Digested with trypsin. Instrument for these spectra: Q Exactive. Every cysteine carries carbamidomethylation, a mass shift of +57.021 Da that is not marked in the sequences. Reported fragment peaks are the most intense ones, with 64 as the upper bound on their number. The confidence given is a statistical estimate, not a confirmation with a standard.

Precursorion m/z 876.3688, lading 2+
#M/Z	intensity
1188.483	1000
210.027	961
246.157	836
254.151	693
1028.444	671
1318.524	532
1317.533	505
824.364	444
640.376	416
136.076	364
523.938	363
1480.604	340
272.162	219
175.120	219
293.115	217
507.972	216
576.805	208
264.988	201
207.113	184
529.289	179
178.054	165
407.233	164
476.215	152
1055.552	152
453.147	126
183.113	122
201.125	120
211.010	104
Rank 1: LSAYECGFNSFDDAR [99%]
PTMs: only the fixed ones; Error: -1.5 ppm; Bonds covered: 9 of 14; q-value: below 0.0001; Measured neutral mass: 1750.723 Da
Fragment matches: y1 = 175.120; y2 = 246.157; y4 = 476.215; y7 = 824.364; y9 = 1028.444; y10 = 1188.483; y11 = 1317.533; y12 = 1480.604; b2 = 201.125; b3 = 272.162; b2-H2O = 183.113; b3-H2O = 254.151; internal YE = 293.115; internal YEC = 453.147; imm(Y) = 136.076